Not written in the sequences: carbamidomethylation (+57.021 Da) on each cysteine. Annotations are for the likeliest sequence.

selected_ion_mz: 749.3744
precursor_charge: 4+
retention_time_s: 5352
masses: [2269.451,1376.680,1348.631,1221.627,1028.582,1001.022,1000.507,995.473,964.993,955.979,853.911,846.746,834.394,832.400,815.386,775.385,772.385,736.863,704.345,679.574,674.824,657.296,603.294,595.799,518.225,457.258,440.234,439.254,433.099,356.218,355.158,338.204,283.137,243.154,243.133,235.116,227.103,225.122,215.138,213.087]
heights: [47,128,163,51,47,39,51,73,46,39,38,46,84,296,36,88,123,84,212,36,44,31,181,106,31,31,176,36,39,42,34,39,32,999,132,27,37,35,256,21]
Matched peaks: 440.234 -> y(4), 603.294 -> y(5), 704.345 -> y(6), 775.385 -> y(7), 832.400 -> y(8), 995.473 -> y(9), 1348.631 -> y(13), 674.824 -> y(13)^2, 846.746 -> y(23)^3, 1376.680 -> y(25)^2, 243.133 -> b(2), 356.218 -> b(3), 457.258 -> b(4), 964.993 -> b(17)^2, 1000.507 -> b(18)^2, 815.386 -> y(8)-NH3, 225.122 -> b(2)-H2O, 338.204 -> b(3)-H2O, 439.254 -> b(4)-H2O, 955.979 -> b(17)-H2O^2, 215.138 -> a(2), 227.103 -> internal PE, 235.116 -> internal PH, 283.137 -> internal PAN, 355.158 -> internal PEQ, 518.225 -> internal PEQY
Putative IDs:
1. ELLTPEQYNKPHPVPANAYGATYGAHR | probable, 90%
Precursor mass error: -3.3 ppm
Matched intensity: 57%
Bond coverage: 11 of 26
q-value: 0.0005

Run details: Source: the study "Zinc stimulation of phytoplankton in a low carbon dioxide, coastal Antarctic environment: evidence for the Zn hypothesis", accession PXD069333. Shipboard incubation experiments with natural coastal Antarctic phytoplankton communities tested whether zinc, iron and vitamin B12 limit growth. Seawater was amended with iron, zinc, B12, combinations, or the iron chelator desferrioxamine B, and the biomass was analysed by metaproteomics to detect zinc and iron stress proteins. Conditions of this sample: organism: marine phytoplankton community (marine metagenome); material: seawater particulate biomass on GFF filter; setting: coastal Antarctic surface ocean, shipboard incubation; treatment: iron + zinc. The protease used was trypsin. The mass spectrometer was Orbitrap Fusion.